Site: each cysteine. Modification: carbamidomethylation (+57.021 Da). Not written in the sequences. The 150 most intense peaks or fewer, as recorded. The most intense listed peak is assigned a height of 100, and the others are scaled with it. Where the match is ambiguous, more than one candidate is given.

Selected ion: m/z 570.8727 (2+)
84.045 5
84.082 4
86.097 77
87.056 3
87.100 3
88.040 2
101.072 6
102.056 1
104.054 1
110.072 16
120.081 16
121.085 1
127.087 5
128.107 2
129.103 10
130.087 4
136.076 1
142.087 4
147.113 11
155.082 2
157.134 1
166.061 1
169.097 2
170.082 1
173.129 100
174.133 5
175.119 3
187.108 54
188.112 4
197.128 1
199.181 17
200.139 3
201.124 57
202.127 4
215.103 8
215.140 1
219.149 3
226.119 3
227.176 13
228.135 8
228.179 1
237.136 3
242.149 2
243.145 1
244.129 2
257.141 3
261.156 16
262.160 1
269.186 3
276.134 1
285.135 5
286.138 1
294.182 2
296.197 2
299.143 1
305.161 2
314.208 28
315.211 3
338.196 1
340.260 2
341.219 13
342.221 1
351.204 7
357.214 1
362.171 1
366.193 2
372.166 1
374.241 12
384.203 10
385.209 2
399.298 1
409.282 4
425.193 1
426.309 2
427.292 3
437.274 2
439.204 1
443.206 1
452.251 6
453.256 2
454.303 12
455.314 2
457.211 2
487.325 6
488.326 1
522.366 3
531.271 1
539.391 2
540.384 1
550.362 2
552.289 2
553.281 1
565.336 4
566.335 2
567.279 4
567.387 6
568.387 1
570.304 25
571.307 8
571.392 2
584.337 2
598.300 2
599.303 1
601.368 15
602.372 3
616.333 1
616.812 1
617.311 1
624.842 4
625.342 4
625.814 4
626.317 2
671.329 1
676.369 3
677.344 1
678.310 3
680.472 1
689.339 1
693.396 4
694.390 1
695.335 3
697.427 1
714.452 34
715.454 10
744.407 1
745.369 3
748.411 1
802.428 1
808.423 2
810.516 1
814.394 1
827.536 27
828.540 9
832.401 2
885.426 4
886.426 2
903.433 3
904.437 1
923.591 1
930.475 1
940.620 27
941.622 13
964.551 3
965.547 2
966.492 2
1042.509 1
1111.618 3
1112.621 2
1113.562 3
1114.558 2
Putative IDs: {"SILLLNILNK": "99%"}
PTMs: none
Elemental formula: C53H97N13O14
Calculated monoisotopic mass: 1139.7278 Da
Precursor mass error: +2.7 ppm
Intensity explained: 62%
Bonds covered: 8 of 9
Organism: Photorhabdus laumondii
Observed mass: 1139.731 Da
Order taken from the database: S1-I2
Annotated peaks:
ion	m/z
a2	173.129
immonium L/I	86.097
b2	201.124
y6	714.452
b3	314.208
y8	940.620
y7	827.536
internal-IL-CO	199.181
y2	261.156
y5	601.368
internal-IL	227.176
internal-LLN	341.219
y8 iso1	941.622
internal-LLLN	454.303
y3	374.241
y1	147.113
y6 iso1	715.454
y1-H2O	129.103
y7 iso1	828.540
internal-LN	228.135
y4	487.325
a2 iso1	174.133
y1-NH3	130.087
immonium K-NH3	84.082
b4-H2O	409.282
b2 iso1	202.127
b4	427.292
y5 iso1	602.372
immonium L/I iso1	87.100
b3 iso1	315.211
b5-H2O	522.366
internal-LN-CO	200.139
immonium N	87.056
y2-NH3	244.129
b3-H2O	296.197
internal-ILL	340.260
internal-LLLN iso1	455.314
y5-NH3	584.337
y2 iso1	262.160
internal-LLN iso1	342.221
y3-NH3	357.214
a4	399.298
y6-NH3	697.427
y8-NH3	923.591
internal-IL iso1	228.179
y2-H2O	243.145
y4 iso1	488.326
y7-NH3	810.516

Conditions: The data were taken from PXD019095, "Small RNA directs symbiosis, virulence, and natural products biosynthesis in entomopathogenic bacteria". The biological material was derived from Photorhabdus laumondii. Enzyme: trypsin. Which instrument? Q Exactive.